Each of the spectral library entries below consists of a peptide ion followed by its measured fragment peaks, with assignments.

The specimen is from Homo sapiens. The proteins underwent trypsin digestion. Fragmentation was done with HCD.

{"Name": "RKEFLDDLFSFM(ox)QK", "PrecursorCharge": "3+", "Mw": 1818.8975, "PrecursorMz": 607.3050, "mz": [120.08,129.10,201.12,207.11,229.12,233.16,235.11,239.15,240.13,257.16,258.14,261.16,267.16,275.17,276.10,285.20,315.19,318.14,323.70,337.70,344.14,358.21,372.21,380.25,381.22,395.22,397.24,414.24,422.21,429.25,429.74,431.27,438.73,443.72,452.73,486.27,486.76,495.27,503.75,505.28,509.27,533.32,560.30,561.31,569.27,575.28,578.34,592.31,646.40,656.31,674.40,676.33,722.36,739.38,772.40,785.36,789.42,791.35,803.37,852.46,886.44,904.45,1017.53,1051.52], "RelativeIntensity": [10000,1309,2166,1823,1025,2246,1373,688,797,1410,2593,729,778,1764,1094,1029,743,696,5732,693,1125,2345,1223,969,1270,2632,750,1812,2898,1564,1018,790,1171,1177,4121,889,2306,2158,1484,2856,678,1700,844,2299,3530,709,953,7690,1772,9849,2465,1261,750,8257,764,811,4707,768,6748,1016,2260,7676,2551,942], "annotation": ["F immonium","y1-18","internal LD-28","internal FS-28","internal LD","internal FL-28","internal FS","","","y2-18","y2-17","internal FL","","y2","internal M(ox)Q","b2","","","","b5^2","internal LDD","y3-64","","","","b6^2","","b3","y3","","","","","b7-18^2","b7^2","","","","","y4-64","b8^2","a4","","b4","y4","","","y5-64","a5","y5","b5","","","y6-64","b6-17","y6-18","b6","","y6","y7-64","b7-18","b7","b8",""]}
Posterior probability: 0.99

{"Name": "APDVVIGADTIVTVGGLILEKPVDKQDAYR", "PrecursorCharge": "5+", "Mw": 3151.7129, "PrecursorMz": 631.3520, "mz": [128.11,129.10,173.13,175.12,183.11,185.17,187.14,199.18,201.12,213.09,214.12,227.18,228.14,240.14,258.15,282.18,284.13,284.16,299.21,312.16,313.22,327.13,327.20,341.22,355.20,357.18,383.19,409.22,410.24,411.23,412.22,454.27,470.25,482.26,524.25,524.31,546.28,567.36,583.35,595.35,601.33,610.33,634.37,634.69,652.30,652.38,665.84,674.85,723.40,731.39,780.40,787.93,838.43,872.99,895.43,901.50,921.47,939.48,951.03,1001.56,1034.56,1052.57,1091.55,1219.65], "RelativeIntensity": [1736,3538,8843,1247,1792,1019,886,1236,3091,2108,905,871,3145,2072,754,956,1384,848,1387,3027,1750,751,838,2369,1376,970,1616,4465,1665,1620,1079,893,1349,3457,1852,845,3105,803,931,2639,2207,4219,1104,1074,1622,807,928,1951,1654,6030,4536,4014,1942,1268,1666,7812,3293,3057,2449,1293,1104,927,10000,1384], "annotation": ["","","internal VT-28","y1","internal VT-18","","","internal LI-28","internal VT","internal PD","internal VGG","internal LI","internal GGL","internal EK-18","internal EK","","b3","","","internal PDV","","","internal VGGL","internal VIGA","a4","internal IGAD","b4","y3","","internal PDVV","","a5","","b5","y4","","y9^2","a6","","b6","y16^3","y10^2","","","y5","","y11-18^2","y11^2","b8","y12^2","y6","y13^2","b9","y15^2","y7","y16^2","b10-18","b10","y17^2","y18^2","b11-18","b11","y9","y10"]}
Posterior probability: 0.98

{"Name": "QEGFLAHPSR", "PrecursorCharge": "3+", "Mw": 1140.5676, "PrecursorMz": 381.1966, "mz": [110.07,110.08,120.08,129.07,130.05,138.07,143.05,155.60,158.09,167.08,175.12,177.09,177.10,192.08,195.08,202.15,205.10,209.10,212.10,213.09,223.07,230.11,235.12,240.10,241.08,246.16,248.64,262.15,274.12,284.15,305.99,318.18,322.19,340.70,342.18,359.20,375.53,416.19,442.74,444.19,496.27,529.28,530.73,557.27,567.30,567.54,618.11,628.31,680.38], "RelativeIntensity": [6045,363,3777,315,206,175,210,164,270,397,2335,233,2285,316,1243,245,653,1310,573,400,251,253,309,402,1061,646,2751,382,381,318,450,360,342,1257,314,10000,1027,422,1150,572,2939,392,287,2018,3164,308,332,1920,623], "annotation": ["H immonium","","F immonium","","","","","","y1-17","","y1","","internal GF-28","","","","internal GF","internal AH","","","","a2","internal HP","b2-18","b2-17","","y4^2","y2","","y5^2","","internal GFL","internal LAH","y6^2","y3-17","y3","","","y8^2","b4-18","y4","","","b5-18","y5","","","b6-18","y6"]}
Posterior probability: 0.99